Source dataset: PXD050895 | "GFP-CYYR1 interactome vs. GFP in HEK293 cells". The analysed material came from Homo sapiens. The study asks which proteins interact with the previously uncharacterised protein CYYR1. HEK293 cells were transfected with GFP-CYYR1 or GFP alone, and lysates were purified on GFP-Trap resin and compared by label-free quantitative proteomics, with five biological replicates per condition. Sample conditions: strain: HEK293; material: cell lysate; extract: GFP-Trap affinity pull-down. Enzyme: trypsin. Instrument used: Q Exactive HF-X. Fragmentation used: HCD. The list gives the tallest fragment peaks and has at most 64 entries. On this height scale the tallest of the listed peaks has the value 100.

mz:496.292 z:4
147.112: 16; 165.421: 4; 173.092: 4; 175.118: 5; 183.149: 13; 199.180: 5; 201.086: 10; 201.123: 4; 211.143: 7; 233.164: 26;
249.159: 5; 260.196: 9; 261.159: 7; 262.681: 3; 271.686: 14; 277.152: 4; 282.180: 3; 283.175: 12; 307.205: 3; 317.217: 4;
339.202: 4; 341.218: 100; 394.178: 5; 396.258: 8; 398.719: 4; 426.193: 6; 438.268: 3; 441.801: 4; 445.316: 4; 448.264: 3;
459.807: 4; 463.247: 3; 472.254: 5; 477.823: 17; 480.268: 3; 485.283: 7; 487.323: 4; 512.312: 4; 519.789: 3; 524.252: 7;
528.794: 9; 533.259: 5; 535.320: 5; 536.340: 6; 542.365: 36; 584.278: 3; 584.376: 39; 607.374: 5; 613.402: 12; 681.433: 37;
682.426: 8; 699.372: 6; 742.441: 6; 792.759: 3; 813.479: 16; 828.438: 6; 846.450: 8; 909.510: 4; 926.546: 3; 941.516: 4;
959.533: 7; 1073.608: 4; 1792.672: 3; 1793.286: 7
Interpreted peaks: 147.112 = y1 +K; 260.196 = y2 +L; 445.316 = y4 +GK; 542.365 = y5 +P; 271.686 = y5^2+; 613.402 = y6 +A; 307.205 = y6^2+; 742.441 = y7 +E; 813.479 = y8 +A; 512.312 = y10^2+ +PI; 261.159 = b2 +LF; 846.450 = b7; 959.533 = b8 +L; 480.268 = b8^2+; 528.794 = b9^2+ +P; 828.438 = b7-H2O; 941.516 = b8-H2O; 519.789 = b9-H2O^2+; 909.510 = b17-H2O^2+; 233.164 = a2; 282.180 = internal-PIA; 283.175 = internal-PGK; 396.258 = internal-PGKL
Call: LFLFHTSLPIAEAPGKLK - secure, 99%
Mods: none
Chemical formula: C96H152N22O23
Theoretical neutral mass: 1981.1401 Da
Explained intensity: 37%
Precursor neutral mass: 1981.139 Da
Stretches of unproven order: L1-F2, L3-S7, G15-K16